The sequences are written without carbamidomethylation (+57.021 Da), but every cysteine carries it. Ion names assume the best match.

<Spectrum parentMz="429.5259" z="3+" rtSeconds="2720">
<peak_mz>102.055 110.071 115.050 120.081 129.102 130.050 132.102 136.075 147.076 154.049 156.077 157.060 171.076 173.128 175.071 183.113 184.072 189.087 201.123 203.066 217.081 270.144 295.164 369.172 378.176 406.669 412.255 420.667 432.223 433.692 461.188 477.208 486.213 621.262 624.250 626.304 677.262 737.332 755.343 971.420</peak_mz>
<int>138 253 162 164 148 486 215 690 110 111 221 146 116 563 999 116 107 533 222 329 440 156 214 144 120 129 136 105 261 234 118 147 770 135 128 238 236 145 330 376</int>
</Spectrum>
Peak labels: 132.102 y1, 295.164 y2, 432.223 y3, 626.304 y5, 755.343 y6, 378.176 y6^2, 971.420 y8, 486.213 y8^2, 203.066 b2, 737.332 y6-H2O, 369.172 y6-H2O^2, 433.692 y7-H2O^2, 477.208 y8-H2O^2, 175.071 a2, 173.128 internal SI-CO, 183.113 internal SI-H2O, 189.087 internal SE-CO, 201.123 internal SI, 217.081 internal SE, 461.188 internal EGHH, 102.055 imm E, 110.071 imm H, 136.075 imm Y
Interpretation: DSISEEGHHYL, high, 99%
Chemical formula: C55H79N15O21 | Calculated monoisotopic mass: 1285.5575 Da | Error: -1.3 ppm | Intensity explained: 73% | Cleavages seen: 7 of 10 | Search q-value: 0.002 | Species: Homo sapiens | Order taken from the database: D1-S2, S4-E5, G7-H8

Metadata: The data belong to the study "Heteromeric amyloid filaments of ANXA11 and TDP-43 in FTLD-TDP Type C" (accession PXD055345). Species: Homo sapiens. Enzymatic digestion was performed using chymotrypsin. Instrument used: Q Exactive Plus. Fragmentation used: HCD.